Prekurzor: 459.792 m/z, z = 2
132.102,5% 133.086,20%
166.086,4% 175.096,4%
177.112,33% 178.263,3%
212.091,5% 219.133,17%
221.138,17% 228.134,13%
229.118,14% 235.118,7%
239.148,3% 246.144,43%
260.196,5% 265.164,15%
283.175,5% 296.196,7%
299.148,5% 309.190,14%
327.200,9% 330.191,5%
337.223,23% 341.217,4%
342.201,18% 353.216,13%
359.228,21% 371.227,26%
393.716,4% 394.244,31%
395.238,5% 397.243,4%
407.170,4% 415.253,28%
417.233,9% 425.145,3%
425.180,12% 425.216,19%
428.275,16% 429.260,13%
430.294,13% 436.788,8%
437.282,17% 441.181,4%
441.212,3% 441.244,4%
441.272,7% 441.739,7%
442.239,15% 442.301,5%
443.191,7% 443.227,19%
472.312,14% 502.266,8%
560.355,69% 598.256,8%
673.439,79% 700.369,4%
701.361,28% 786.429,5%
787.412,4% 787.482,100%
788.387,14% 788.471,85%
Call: HPLVILNI
Certainty: 0.99
Modified residues: none; Theoretical neutral mass: 917.5698 Da; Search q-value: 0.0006; Source protein: COP9 signalosome complex subunit 6 (COPS6, Q7L5N1); Location: 44-51; Organism: Homo sapiens; Order not fixed by the main ion series: H1-P2, L3-V4
Ions assigned: b7 at 787.482, b6 at 673.439, b5 at 560.355, y2 at 246.144, b7^2 at 394.244, b6^2 at 337.223, y3 at 359.228, y3-17 at 342.201, y4 at 472.312, y2-17 at 229.118, y2-18 at 228.134, b4-18 at 429.260, b2 at 235.118, y1 at 132.102, b3-18 at 330.191, y3-18 at 341.217

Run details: Sample species: Homo sapiens. Recorded for this sample: extract: HLA ligand immunoaffinity purification; method: Orbitrap Fusion Lumos DDA. Protease: none. Which fragmentation method? CID.